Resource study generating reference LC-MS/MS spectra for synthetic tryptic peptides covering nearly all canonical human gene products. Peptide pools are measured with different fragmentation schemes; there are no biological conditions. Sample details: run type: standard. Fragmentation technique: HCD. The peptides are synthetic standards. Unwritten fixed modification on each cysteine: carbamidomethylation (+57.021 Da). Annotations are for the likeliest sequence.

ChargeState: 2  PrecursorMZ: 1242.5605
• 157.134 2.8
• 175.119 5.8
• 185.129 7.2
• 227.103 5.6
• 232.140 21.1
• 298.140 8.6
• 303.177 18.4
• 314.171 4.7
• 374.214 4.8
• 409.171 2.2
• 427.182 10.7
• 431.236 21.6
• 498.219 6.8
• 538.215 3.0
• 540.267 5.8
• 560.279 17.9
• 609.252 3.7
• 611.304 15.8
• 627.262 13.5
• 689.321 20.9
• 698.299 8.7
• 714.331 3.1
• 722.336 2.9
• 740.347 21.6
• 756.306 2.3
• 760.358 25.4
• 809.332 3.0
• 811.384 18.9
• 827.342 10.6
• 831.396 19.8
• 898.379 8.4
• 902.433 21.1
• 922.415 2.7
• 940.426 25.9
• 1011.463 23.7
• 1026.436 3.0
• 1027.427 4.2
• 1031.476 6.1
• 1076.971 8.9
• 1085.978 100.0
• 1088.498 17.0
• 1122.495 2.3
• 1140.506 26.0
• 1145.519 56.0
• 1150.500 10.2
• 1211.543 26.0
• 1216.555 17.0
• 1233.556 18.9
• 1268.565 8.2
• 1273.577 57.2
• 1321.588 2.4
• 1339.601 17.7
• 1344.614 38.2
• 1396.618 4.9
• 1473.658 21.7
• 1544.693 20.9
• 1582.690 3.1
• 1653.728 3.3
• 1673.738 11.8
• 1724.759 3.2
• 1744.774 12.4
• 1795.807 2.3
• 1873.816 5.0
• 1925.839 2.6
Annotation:
- y24(2+), 1085.978
- y15, 1273.577
- y13, 1145.519
- y16, 1344.614
- b11, 1140.506
- b12, 1211.543
- b9, 940.426
- y8, 760.358
- b10, 1011.463
- y17, 1473.658
- b7, 740.347
- y5, 431.236
- y2, 232.140
- y10, 902.433
- y18, 1544.693
- y7, 689.321
- y9, 831.396
- prec-18(2+), 1233.556
- b8, 811.384
- y3, 303.177
- y6, 560.279
- b14, 1339.601
- y12, 1088.498
- y14, 1216.555
- b6, 611.304
- int(PEAEAE), 627.262
- y20, 1744.774
- y19, 1673.738
- int(EPEA), 427.182
- y25(2+), 1150.500
- y24-18(2+), 1076.971
- int(PEA), 298.140
- b13, 1268.565
- b2, 185.129
- int(PEAEA), 498.219
- y11, 1031.476
- b5, 540.267
- y1, 175.119
- int(EP), 227.103
- y21, 1873.816
- b15, 1396.618
- y4, 374.214
- b3, 314.171
- b18, 1653.728
- b19, 1724.759
- b17, 1582.690
- b7-18, 722.336
- a2, 157.134
- b9-18, 922.415
- b14-18, 1321.588
- b20, 1795.807
- b11-18, 1122.495
Hits:
  ALEPEAEAEAEAGAGGEAAAEEGAAGR (99%)
Calculated mass: 2483.1048 Da
Mass error: +0.7 ppm
Share of listed intensity explained: 94%
Backbone bonds with an ion: 24 of 26
Precursor neutral mass: 2483.106 Da